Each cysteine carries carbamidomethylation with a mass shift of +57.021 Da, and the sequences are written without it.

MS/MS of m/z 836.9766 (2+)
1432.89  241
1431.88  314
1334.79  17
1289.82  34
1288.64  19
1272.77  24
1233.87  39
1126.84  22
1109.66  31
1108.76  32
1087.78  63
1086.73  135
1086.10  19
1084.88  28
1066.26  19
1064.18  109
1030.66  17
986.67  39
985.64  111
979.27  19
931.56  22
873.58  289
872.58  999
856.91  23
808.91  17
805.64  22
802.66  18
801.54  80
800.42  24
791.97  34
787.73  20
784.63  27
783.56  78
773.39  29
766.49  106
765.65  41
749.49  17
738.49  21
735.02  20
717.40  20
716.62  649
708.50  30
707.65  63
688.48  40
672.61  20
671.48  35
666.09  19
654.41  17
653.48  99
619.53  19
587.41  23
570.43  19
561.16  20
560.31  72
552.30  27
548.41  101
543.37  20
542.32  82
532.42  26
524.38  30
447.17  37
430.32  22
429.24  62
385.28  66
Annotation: 385.28 y3, 548.41 y4, 872.58 y7, 985.64 y8, 1086.73 y9, 1233.87 y10, 1431.88 y12, 716.62 y12^2, 587.41 b5, 688.48 b6, 801.54 b7, 671.48 b6-17, 783.56 b7-18, 1108.76 b10-17, 672.61 b6-17 M+1, 802.66 b7 M+1, 873.58 y7 M+1, 986.67 y8 M+1, 1087.78 y9 M+1, 1432.89 y12 M+1
Call: QIPTFTIPNLYPLR (very high)
Modifications: none
Calculated mass: 1671.9348 Da
Precursor error: +2.3 ppm
Bonds covered: 7 of 13
Cleavage: one end was not made by the enzyme
Residues the ladder does not order: Q1-I2, P3-T4, P8-L10, P12-R14

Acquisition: Protein digestion was performed with trypsin. Fragmentation by CID; spectra measured on LTQ Orbitrap Velos. Fragment m/z values are accurate only to about 0.5.